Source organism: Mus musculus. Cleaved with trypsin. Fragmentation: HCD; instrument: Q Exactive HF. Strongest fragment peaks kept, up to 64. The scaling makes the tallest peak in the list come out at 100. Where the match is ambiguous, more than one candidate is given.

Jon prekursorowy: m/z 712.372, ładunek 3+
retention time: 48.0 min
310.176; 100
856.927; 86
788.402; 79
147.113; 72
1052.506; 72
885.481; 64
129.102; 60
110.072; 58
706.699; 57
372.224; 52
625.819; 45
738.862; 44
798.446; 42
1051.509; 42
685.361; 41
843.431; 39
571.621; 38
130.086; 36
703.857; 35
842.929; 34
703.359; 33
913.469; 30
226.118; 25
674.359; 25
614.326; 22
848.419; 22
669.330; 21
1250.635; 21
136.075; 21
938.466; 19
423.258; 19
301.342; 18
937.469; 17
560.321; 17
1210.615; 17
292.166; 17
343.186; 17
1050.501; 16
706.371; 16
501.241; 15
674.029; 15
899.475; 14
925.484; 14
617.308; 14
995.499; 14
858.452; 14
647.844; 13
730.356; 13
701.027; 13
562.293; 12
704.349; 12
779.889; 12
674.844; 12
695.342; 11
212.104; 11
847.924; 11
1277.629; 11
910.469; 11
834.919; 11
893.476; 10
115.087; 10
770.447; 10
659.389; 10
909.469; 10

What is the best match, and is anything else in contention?
* DRTQIALSPNNHEVHIYK - very high, 99%

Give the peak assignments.
y_1 147.11
y_2 310.18
y_3 423.26
y_4 560.32
y_5 659.39
y_7 925.48
y_10 1250.64
y_10 2+ 625.82
y_11 2+ 669.33
y_17 3+ 674.03
b_4 501.24
b_5 614.33
b_6 685.36
b_6 2+ 343.19
b_7 798.45
b_8 885.48
b_11 1210.62
b_13 2+ 738.86
b_14 2+ 788.40
b_15 2+ 856.93
b_16 2+ 913.47
y_1-H2O 129.10
y_1-NH3 130.09
y_2-H2O 292.17
y_10-NH3 2+ 617.31
b_13-NH3 2+ 730.36
b_14-NH3 2+ 779.89
b_15-H2O 2+ 847.92
b_15-NH3 2+ 848.42
a_7 770.45
precursor-H2O 3+ 706.37
precursor-NH3 3+ 706.70
int PN 212.10
imm H 110.07
imm Y 136.08
y_17 3+ 13C 674.36